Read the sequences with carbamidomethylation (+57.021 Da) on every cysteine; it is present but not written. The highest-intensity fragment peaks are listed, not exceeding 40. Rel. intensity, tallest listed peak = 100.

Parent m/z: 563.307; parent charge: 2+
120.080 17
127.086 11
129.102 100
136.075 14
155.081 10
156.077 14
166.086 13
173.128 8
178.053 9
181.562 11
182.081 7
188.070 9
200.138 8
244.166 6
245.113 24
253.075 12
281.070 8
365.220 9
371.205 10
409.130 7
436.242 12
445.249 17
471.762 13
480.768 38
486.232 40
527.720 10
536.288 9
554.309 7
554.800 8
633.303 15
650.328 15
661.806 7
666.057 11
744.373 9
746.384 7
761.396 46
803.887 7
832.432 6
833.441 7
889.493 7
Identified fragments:
166.086: y1 +F
365.220: y3 +KA
371.205: b3 +RVD
486.232: b4 +D
633.303: b5 +F
761.396: b6 +K
889.493: b7 +K
445.249: b7(2+)
480.768: b8(2+) +A
744.373: b6-NH3
436.242: b7-H2O(2+)
471.762: b8-H2O(2+)
200.138: int KA
120.080: imm. F
Sequence: RVDDFKKAF
Estimated probability: 0.99
Formula: C52H80N14O14
Calculated monoisotopic mass: 1124.5978 Da
Bonds covered: 6 of 8
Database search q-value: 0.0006
Protein: Caveolae-associated protein 1 (CAVIN1, Q6NZI2)
Observed mass: 1124.599 Da
Specificity: one end was not made by the enzyme

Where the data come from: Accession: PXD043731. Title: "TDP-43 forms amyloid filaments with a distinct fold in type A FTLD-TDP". Sample from Homo sapiens. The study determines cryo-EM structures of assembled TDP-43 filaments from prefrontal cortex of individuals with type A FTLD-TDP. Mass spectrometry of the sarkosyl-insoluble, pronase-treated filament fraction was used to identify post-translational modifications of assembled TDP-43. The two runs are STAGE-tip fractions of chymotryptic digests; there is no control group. enzyme=chymotrypsin. Spectra from Orbitrap Eclipse, fragmentation method HCD.